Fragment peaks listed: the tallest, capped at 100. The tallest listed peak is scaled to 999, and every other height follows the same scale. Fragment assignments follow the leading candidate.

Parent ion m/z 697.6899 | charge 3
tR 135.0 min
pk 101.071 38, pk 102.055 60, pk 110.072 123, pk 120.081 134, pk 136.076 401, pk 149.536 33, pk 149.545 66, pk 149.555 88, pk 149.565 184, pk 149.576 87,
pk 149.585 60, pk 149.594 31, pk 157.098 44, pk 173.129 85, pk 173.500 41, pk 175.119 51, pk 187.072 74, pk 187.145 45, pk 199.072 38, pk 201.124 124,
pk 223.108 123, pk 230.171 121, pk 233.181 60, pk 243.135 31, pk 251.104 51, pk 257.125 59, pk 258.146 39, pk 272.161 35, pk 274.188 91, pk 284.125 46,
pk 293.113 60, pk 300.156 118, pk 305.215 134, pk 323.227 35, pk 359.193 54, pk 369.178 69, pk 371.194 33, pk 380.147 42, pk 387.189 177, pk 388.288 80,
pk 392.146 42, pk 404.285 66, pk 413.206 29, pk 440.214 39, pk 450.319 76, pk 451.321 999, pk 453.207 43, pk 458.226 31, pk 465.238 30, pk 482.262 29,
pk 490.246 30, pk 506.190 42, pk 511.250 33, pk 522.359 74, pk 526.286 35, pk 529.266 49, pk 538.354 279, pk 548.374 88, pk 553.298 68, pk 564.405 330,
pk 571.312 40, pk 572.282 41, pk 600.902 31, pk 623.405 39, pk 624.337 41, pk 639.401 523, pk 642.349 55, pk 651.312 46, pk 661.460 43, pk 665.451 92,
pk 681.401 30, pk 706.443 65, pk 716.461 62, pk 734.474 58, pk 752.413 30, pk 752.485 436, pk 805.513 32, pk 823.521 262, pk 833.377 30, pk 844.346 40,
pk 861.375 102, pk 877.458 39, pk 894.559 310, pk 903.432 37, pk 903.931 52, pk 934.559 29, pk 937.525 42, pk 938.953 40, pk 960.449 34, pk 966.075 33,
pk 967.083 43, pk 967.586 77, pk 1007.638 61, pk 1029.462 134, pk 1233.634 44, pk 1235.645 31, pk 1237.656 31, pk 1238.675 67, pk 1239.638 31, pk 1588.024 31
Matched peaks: 451.32 [y1 +K[+304.2071]], 564.41 [y2 +L], 665.45 [y3 +T], 752.49 [y4 +S], 157.10 [b2 +VG], 861.38 [b8], 960.45 [b9 +V], 734.47 [y4-H2O], 453.21 [b5-NH3], 844.35 [b8-NH3], 1029.46 [b10-H2O], 833.38 [a8], 257.13 [internal GAQ], 380.15 [internal SYE], 392.15 [internal FED], 506.19 [internal NFED], 101.07 [immonium Q], 102.06 [immonium E], 120.08 [immonium F], 136.08 [immonium Y], 305.22 [cleaved tag]
Peptide candidates:
#1 VGAQNFEDVSYESTLK[+304.2071] [0.90]
Mods: a TMTpro tag on K16; Theoretical neutral mass: 2090.0493 Da; Precursor mass error: -0.7 ppm; Intensity explained: 37%; Cleavages seen: 7 of 15; Stretches of unproven order: V1-G2, A3-D8, S10-E12

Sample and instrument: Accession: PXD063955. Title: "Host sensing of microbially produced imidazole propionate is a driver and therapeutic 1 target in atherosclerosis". Origin (species): Mus musculus. The protease used was trypsin. MS/MS on Orbitrap Fusion, fragmentation by HCD.